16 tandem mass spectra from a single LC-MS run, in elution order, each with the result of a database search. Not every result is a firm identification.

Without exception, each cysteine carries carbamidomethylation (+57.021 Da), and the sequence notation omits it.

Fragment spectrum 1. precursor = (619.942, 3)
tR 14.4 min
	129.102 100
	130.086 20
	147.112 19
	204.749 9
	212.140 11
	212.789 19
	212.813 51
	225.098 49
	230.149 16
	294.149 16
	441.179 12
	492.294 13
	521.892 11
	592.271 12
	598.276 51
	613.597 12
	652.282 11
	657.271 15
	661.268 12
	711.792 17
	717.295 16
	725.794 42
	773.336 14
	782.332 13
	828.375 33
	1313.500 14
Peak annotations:
129.102  y1-H2O
130.086  y1-NH3
147.112  y1
225.098  b2
230.149  y2-CH4SO
294.149  y2
441.179  b4
598.276  precursor-CH4SO^3
613.597  precursor-H2O^3
661.268  b11^2
717.295  b12-NH3^2
725.794  b12^2
773.336  y12^2
782.332  b13^2
First choice: HSSEEEREHAEELM[+15.9949]K isolated at M+1, very high
Modifications: oxidation on M14; Formula: C74H117N23O31S; Theoretical neutral mass: 1855.8007 Da; Intensity explained: 65%; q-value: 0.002; Taxon: Dreissena polymorpha; Order taken from the database: H1-S2, E5-E11

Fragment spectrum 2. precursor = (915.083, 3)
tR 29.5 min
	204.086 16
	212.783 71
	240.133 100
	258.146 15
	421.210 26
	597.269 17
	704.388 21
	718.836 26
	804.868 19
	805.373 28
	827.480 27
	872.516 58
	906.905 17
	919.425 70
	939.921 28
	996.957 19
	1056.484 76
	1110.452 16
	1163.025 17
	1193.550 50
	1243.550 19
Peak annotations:
240.133  b2-H2O
258.146  b2
421.210  b3
597.269  y10^2
718.836  y13^2
804.868  y15^2
805.373  y7
919.425  y8
939.921  y18^2
1056.484  y9
1193.550  y10
1243.550  y23^2
First choice: EKYEDSLGVNGN[+0.9840]GSVHHNSNNSLDR, moderate; EKYEDSLGVN[+0.9840]GNGSVHHNSNNSLDR, very low
Taxon: Dreissena polymorpha

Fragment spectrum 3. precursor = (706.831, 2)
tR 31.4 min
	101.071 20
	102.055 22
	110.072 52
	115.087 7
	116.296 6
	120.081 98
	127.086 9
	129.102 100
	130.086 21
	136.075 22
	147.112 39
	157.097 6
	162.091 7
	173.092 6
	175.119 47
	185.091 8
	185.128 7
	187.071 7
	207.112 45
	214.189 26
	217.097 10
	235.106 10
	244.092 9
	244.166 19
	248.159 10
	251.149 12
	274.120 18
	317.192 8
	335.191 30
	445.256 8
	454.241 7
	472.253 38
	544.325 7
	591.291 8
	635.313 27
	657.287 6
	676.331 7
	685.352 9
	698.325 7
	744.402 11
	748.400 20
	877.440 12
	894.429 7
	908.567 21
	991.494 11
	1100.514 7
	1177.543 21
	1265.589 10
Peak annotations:
102.055  immonium E
110.072  immonium H
120.081  immonium F
129.102  y1-H2O
130.086  y1-NH3
136.075  immonium Y
147.112  y1
187.071  internal-GE
207.112  a2
217.097  b2-H2O
235.106  b2
244.092  internal-EN
248.159  y2
274.120  b3-H2O
335.191  y3
454.241  y4-H2O
472.253  y4
635.313  y5
748.400  y6
877.440  y7
991.494  y8
1177.543  y10
First choice: FSGENELYHSTK isolated at M+1, very high
Modifications: none; Formula: C62H90N16O22; Theoretical neutral mass: 1410.6416 Da; Intensity explained: 68%; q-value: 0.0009; Taxon: Dreissena polymorpha; Order taken from the database: F1-S2, G3-E4

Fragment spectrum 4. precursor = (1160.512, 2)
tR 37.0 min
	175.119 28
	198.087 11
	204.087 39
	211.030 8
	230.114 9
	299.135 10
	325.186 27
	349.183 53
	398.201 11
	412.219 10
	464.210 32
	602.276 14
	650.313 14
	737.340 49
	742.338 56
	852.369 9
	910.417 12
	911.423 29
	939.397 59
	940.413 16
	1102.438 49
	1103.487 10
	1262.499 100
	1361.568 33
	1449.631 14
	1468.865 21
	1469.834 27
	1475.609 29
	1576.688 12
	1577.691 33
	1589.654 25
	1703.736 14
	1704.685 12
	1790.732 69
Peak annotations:
175.119  y1
230.114  internal-TQ
325.186  b3-H2O
349.183  y3
412.219  b4-H2O
464.210  y4
650.313  y6
737.340  y7
852.369  y8
939.397  y9
1262.499  y11
1361.568  y12
1449.631  b13-H2O
1475.609  y13
1589.654  y14
1790.732  y16
First choice: ITQSVSNNNVCYSDSSVDSSR isolated at M+1, very high
Modifications: only the fixed ones; Formula: C91H147N29O40S; Theoretical neutral mass: 2318.0081 Da; Intensity explained: 59%; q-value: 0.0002; Taxon: Dreissena polymorpha; Order taken from the database: I1-V5, S6-N7, C11-Y12, S16-V17

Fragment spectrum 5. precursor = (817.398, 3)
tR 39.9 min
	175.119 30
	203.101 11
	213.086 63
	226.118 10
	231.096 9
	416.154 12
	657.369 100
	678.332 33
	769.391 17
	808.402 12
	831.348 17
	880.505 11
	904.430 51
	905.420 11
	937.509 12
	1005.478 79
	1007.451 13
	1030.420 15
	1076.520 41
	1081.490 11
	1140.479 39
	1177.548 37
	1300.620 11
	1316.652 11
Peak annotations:
175.119  y1
203.101  internal-TT
657.369  y6
678.332  b13-H2O^2
904.430  y8
937.509  b9
1005.478  y9
1076.520  y10
1081.490  b21^2
1177.548  y11
First choice: KPLDQQGLGM[+15.9949]STTATSCPASNLR isolated at M+1, high
Modifications: oxidation on M10; Formula: C99H169N31O37S2; Theoretical neutral mass: 2448.1737 Da; Intensity explained: 62%; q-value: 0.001; Taxon: Dreissena polymorpha; Order taken from the database: K1-G9, M10-T12, S16-C17, P18-N21

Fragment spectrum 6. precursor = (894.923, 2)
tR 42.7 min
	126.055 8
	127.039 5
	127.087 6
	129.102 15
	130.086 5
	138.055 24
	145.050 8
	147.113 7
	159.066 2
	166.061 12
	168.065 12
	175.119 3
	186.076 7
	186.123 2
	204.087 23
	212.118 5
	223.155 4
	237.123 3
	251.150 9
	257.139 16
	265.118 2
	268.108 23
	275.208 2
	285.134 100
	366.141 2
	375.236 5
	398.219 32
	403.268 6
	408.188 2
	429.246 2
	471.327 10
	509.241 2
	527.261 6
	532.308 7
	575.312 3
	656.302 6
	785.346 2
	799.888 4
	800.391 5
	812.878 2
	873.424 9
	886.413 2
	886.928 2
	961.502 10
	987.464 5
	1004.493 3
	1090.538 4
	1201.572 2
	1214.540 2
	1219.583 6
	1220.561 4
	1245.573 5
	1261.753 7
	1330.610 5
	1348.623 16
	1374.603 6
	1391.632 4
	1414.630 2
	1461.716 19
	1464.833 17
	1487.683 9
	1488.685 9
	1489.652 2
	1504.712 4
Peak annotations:
129.102  y1-H2O
130.086  y1-NH3
147.113  y1
223.155  internal-HL-CO
251.150  internal-HL
257.139  a2
285.134  b2
375.236  y3
398.219  b3
429.246  y4-NH3
527.261  b4
575.312  y5
656.302  b5
785.346  b6
886.413  precursor-NH3^2
987.464  y10-NH3
1004.493  y10
1214.540  b11
1374.603  y13-NH3
1391.632  y13
1487.683  y14-NH3
1488.685  y14-NH3+i
1504.712  y14
First choice: FHLEEEGSGLDEAGK[+43.0058]K, low

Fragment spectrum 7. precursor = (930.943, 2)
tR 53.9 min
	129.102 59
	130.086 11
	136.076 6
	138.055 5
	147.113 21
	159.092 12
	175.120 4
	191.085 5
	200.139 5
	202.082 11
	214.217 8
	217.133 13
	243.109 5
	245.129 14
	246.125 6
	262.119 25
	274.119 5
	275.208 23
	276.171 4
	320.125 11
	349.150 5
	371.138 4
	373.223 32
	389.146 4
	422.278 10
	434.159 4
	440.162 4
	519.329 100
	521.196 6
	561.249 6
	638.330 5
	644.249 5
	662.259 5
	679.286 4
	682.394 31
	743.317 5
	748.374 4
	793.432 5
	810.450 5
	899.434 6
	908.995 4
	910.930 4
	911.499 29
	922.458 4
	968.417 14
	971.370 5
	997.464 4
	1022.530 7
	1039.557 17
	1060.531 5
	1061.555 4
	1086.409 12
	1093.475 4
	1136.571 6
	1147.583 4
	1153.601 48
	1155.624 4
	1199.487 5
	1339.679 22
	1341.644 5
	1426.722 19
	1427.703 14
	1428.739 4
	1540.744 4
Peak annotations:
129.102  y1-H2O
130.086  y1-NH3
136.076  immonium Y
147.113  y1
159.092  immonium W
202.082  internal-NS
217.133  internal-PF-CO
243.109  internal-NQ
245.129  internal-PF
246.125  internal-SW-CO
262.119  internal-FN
274.119  internal-SW
275.208  y2
276.171  internal-FK
320.125  b3
349.150  internal-FNS
373.223  internal-PFK
422.278  y3
519.329  y4
521.196  b5
682.394  y5
793.432  y6-NH3
810.450  y6
911.499  y7
1022.530  y8-NH3
1039.557  y8
1136.571  y9-NH3
1153.601  y9
1339.679  y10
1426.722  y11
1540.744  y12
First choice: GDFNSWNQTQYPFKK isolated at M+1, very high
Modifications: none; Formula: C86H118N22O25; Theoretical neutral mass: 1858.8638 Da; Intensity explained: 76%; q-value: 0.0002; Order taken from the database: G1-F3

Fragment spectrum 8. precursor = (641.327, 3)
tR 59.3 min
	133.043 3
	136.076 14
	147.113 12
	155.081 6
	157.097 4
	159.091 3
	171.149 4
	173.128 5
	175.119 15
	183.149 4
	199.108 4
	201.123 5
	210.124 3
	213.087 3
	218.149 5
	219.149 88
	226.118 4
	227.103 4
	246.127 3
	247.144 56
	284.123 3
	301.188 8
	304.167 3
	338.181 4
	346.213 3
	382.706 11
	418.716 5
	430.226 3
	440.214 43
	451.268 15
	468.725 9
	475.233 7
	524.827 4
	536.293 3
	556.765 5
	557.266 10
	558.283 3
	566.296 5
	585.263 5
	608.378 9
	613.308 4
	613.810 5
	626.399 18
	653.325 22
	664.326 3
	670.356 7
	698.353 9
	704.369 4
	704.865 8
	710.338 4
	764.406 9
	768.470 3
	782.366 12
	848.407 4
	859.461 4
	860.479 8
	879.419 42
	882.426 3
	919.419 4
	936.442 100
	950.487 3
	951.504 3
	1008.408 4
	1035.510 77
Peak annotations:
147.113  y1
382.706  b6^2
536.293  b4
710.338  y6
764.406  b6
879.419  b15-NH3^2
First choice: IRHELDVSNFADEFTK isolated at M+1, very low

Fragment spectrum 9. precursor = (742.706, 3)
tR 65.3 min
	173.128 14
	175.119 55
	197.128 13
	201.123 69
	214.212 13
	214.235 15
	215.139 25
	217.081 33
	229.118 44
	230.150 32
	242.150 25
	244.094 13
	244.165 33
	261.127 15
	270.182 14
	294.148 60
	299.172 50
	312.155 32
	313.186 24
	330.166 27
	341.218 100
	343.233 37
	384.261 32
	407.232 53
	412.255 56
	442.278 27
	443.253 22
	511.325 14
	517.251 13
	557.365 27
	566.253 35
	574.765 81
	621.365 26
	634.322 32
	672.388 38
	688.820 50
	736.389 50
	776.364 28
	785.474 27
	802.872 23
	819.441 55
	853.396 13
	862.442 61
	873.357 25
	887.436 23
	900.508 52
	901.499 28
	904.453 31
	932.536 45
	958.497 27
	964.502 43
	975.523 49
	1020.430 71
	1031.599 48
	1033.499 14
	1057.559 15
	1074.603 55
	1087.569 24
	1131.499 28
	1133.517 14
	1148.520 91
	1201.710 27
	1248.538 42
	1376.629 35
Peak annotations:
230.150  y2-CH4SO
294.148  y2
312.155  internal-LDT-H2O
330.166  internal-LDT
343.233  y3-CH4SO
407.232  y3
443.253  internal-LDTI
517.251  b8^2
557.365  y5-CH4SO
566.253  b9-NH3^2
574.765  b9^2
621.365  y5
672.388  y6-CH4SO
688.820  b11^2
736.389  y6
785.474  y7-CH4SO
802.872  b13^2
853.396  b14^2
900.508  y8-CH4SO
904.453  b7
964.502  y8
1033.499  b8
1131.499  b9-NH3
1148.520  b9
1376.629  b11
First choice: KFIRDEDEDLDLDTILM[+15.9949]K isolated at M+1, very high
Modifications: oxidation on M17; Formula: C96H157N23O35S; Theoretical neutral mass: 2224.0933 Da; Intensity explained: 41%; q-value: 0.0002; Order taken from the database: K1-D7, M17-K18

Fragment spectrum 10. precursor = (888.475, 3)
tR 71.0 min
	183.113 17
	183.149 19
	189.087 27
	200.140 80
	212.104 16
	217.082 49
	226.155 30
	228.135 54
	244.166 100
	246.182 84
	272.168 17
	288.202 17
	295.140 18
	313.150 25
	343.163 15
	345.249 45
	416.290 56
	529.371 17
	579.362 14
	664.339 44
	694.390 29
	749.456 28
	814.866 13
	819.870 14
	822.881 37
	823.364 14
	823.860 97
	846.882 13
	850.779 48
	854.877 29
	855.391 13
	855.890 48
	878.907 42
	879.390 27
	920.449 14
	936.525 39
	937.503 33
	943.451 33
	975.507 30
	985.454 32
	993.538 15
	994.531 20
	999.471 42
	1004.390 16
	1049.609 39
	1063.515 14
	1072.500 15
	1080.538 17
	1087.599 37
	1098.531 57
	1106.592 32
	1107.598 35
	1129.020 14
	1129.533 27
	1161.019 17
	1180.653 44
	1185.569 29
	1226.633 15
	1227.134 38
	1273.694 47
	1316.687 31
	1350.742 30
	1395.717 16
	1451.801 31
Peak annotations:
183.149  a2
212.104  internal-PGG
226.155  y2-H2O
244.166  y2
313.150  internal-PGGT
579.362  y5
694.390  y6
936.525  y8
999.471  b10
1049.609  y9
1098.531  b11
1180.653  y10
1226.633  y23^2
1227.134  y23^2+i
1350.742  y12
1451.801  y13
First choice: IPGGTIEDSEVLTGIMINKDVVHPK isolated at M+1, high
Modifications: none; Formula: C117H196N30O38S; Theoretical neutral mass: 2661.4048 Da; Intensity explained: 28%; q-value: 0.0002; Order taken from the database: I1-P2, G3-E10, G14-I15, N18-K19, V21-H23, P24-K25

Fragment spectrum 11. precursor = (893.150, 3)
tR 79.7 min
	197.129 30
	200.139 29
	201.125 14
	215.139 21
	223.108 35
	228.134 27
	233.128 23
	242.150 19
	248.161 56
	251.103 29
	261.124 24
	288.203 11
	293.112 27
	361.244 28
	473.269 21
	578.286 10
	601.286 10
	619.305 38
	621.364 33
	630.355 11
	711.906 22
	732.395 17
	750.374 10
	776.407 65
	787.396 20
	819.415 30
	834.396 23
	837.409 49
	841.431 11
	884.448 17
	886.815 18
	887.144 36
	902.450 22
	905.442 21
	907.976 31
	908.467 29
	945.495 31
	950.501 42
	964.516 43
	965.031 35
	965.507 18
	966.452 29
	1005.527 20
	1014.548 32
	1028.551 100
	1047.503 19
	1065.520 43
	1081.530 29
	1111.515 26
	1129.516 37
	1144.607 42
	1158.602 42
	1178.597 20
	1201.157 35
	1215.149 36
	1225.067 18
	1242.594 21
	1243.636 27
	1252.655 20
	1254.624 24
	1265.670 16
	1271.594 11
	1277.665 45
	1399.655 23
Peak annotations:
248.161  y2
361.244  y3
619.305  b10-NH3^2
621.364  y5
711.906  y11^2
732.395  y6-NH3
787.396  b12^2
886.815  precursor-H2O^3
887.144  precursor-NH3^3
907.976  b14^2
964.516  b15^2
1028.551  b16^2
1158.602  b18^2
1215.149  b19^2
1254.624  b10
1265.670  b20^2
First choice: ERDLIQQIEEYRLQIQPYLTK isolated at M+1, high
Modifications: none; Formula: C120H194N32O37; Theoretical neutral mass: 2675.4283 Da; Intensity explained: 31%; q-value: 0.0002; Taxon: Dreissena polymorpha; Order taken from the database: E1-E10, Y11-R12, L13-Q14, P17-Y18

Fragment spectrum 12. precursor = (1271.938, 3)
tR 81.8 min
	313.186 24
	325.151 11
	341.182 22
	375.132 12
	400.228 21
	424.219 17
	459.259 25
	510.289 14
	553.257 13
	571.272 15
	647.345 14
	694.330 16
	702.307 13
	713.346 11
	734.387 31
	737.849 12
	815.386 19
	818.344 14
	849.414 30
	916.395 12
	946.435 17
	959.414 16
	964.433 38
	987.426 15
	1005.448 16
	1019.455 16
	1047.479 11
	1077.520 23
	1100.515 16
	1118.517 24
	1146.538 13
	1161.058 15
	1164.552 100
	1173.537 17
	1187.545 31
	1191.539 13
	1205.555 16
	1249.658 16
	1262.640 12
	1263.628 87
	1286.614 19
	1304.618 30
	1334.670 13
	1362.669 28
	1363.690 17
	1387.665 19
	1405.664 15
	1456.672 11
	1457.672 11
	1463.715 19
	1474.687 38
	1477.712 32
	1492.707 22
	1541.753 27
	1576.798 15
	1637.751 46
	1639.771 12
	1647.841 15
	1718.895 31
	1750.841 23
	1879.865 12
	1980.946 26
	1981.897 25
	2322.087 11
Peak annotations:
341.182  internal-PSGV
375.132  internal-CDV
510.289  y4
571.272  internal-PSGVTE
647.345  y5
734.387  y6
815.386  b8
849.414  y7
946.435  b9
964.433  y8
1047.479  b10
1077.520  y9
1100.515  b11-H2O
1118.517  b11
1146.538  y10-H2O
1161.058  y21^2
1164.552  y10
1187.545  b12-H2O
1205.555  b12
1263.628  y11
1286.614  b13-H2O
1304.618  b13
1362.669  y12
1387.665  b14-H2O
1405.664  b14
1474.687  b15-H2O
1477.712  y13
1492.707  b15
1637.751  y14
1750.841  y15
1879.865  y16
1980.946  y17
First choice: IPGTSPFDMTASVTSPSGVTELCDVVSLDDSHYSIK isolated at M+1, high
Modifications: only the fixed ones; Formula: C164H258N40O60S2; Theoretical neutral mass: 3811.7808 Da; Intensity explained: 63%; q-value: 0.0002; Taxon: Dreissena polymorpha; Order taken from the database: I1-D8, P16-V19, Y33-K36

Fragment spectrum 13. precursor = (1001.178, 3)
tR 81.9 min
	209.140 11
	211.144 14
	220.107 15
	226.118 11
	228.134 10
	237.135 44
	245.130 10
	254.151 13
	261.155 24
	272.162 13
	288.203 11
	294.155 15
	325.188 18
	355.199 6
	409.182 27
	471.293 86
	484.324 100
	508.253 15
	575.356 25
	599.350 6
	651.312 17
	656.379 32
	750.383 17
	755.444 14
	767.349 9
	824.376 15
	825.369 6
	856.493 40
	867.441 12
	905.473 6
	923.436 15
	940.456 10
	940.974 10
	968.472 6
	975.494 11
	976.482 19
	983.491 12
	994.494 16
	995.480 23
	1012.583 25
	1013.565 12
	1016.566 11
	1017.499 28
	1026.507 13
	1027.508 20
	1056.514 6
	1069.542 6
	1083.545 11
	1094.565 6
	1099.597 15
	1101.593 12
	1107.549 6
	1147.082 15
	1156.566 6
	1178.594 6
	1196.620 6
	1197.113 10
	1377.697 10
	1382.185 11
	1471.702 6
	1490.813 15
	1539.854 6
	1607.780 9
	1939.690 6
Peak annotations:
209.140  a2
228.134  internal-AGV
237.135  b2
261.155  y2
294.155  b3
325.188  internal-PLN
409.182  b4
471.293  y4
508.253  b5
767.349  b8
824.376  b9
923.436  b10
976.482  b11-H2O
1016.566  y9
1107.549  b12
First choice: VHGDVGMAGVAIDSADDMKLLFDGIPLNK isolated at M+3, high
Modifications: none; Formula: C131H212N34O42S2; Theoretical neutral mass: 2997.4940 Da; Intensity explained: 31%; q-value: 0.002; Taxon: Dreissena polymorpha; Order taken from the database: V1-H2, G6-A8, A11-I12, D13-L20, L21-I25, P26-L27, N28-K29

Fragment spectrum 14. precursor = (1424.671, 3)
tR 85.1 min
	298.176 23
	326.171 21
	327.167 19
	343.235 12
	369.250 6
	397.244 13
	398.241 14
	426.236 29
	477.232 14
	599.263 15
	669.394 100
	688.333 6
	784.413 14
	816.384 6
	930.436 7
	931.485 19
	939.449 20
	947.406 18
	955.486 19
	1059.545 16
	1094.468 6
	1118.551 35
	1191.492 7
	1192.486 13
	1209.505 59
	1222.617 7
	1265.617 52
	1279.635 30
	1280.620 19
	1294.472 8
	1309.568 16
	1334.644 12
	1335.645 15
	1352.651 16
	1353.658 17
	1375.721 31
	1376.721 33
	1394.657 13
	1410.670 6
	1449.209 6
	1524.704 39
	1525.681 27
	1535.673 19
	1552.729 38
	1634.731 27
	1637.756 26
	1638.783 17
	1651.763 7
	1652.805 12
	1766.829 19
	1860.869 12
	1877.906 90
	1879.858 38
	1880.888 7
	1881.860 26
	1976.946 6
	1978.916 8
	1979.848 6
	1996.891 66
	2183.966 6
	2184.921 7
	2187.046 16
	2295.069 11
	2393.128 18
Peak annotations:
298.176  internal-PSL
326.171  internal-VPE
327.167  internal-PSAA
343.235  y3
397.244  y4-NH3
426.236  internal-PSAAV
477.232  b4
599.263  internal-PEVGTD
669.394  y7
784.413  y8
930.436  y18-H2O^2
931.485  y9
939.449  y18^2
955.486  b8
1059.545  y10
1118.551  b9
1222.617  y11
1265.617  b10
1279.635  y12
1334.644  b11-H2O
1335.645  b11-H2O+i
1352.651  b11
1353.658  b11+i
1394.657  y13
1524.704  b13
1535.673  y15-NH3
1552.729  y15
1637.756  b14
1766.829  b15
1860.869  y18-NH3
1877.906  y18
1881.860  b16
1976.946  y19
1996.891  b17
2393.128  b21
First choice: LAYEIIDHYFSGDLEDDPSLVPEVGTDGYQFDPSAAVPK isolated at M+2, very high
Modifications: none; Formula: C194H281N43O66; Theoretical neutral mass: 4268.9954 Da; Intensity explained: 67%; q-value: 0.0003; Taxon: Dreissena polymorpha; Order taken from the database: L1-E4, I5-H8, G12-D13, P18-L20, P22-V24, G25-T26, P33-A36, V37-K39

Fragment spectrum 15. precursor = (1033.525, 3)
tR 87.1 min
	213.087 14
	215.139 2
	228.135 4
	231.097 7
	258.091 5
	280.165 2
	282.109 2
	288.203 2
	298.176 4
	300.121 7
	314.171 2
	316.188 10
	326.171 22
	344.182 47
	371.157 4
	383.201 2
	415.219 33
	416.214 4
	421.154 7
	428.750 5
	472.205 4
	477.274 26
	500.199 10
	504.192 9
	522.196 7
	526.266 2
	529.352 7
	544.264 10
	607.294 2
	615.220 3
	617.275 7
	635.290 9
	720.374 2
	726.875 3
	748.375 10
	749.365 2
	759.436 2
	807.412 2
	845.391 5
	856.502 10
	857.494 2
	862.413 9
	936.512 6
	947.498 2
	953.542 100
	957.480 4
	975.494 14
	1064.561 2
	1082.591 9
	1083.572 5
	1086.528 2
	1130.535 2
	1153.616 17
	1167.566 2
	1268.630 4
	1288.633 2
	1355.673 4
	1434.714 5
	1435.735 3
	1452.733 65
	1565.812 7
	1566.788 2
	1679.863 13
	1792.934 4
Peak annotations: none made
First choice: no confident match

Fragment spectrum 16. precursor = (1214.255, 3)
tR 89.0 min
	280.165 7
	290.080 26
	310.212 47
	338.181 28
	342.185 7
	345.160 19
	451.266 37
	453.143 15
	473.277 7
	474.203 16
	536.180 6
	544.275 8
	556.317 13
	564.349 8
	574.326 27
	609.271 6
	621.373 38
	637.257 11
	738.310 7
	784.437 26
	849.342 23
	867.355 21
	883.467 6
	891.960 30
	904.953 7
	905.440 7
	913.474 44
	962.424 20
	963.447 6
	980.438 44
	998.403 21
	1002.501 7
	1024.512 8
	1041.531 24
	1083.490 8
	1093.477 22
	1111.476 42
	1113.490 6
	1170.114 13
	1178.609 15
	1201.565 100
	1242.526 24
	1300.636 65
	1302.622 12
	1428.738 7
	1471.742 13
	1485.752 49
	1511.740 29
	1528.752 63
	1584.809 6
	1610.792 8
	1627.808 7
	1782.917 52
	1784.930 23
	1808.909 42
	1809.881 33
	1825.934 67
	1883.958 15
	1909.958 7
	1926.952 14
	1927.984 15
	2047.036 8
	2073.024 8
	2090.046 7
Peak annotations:
290.080  internal-CE
310.212  internal-PIV
338.181  y2
342.185  internal-MPI
345.160  b3
451.266  y3
453.143  internal-CEY
473.277  internal-PIVY
474.203  b4
564.349  y4
574.326  internal-PIVYT
609.271  a5
621.373  y5
637.257  b5
738.310  b6
784.437  y6
849.342  b7-H2O
867.355  b7
904.953  y15-NH3^2
913.474  y7
962.424  b8-H2O
980.438  b8
1024.512  y8-NH3
1041.531  y8
1083.490  a9
1093.477  b9-H2O
1111.476  b9
1201.565  y9
1242.526  b10
1300.636  y10
1471.742  y11
1511.740  y12-NH3
1528.752  y12
1610.792  y13-NH3
1627.808  y13
1808.909  y15-NH3
1825.934  y15
1909.958  y16-NH3
1926.952  y16
2073.024  y17-NH3
2090.046  y17
First choice: ALCEYTELMMPIVYTPTVGK[+43.0058]VCQEYGLLYR, high
Modifications: carbamylation on K20; Formula: C163H254N38O48S4; Theoretical neutral mass: 3639.7486 Da; Intensity explained: 74%; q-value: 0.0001; Taxon: Dreissena polymorpha; Order taken from the database: A1-C3, P11-V13, P16-T17, Y29-R30

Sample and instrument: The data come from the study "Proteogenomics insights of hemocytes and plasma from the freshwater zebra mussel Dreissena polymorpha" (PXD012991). The sample was taken from Dreissena polymorpha. For digestion, trypsin was used. The spectra were recorded on Q Exactive.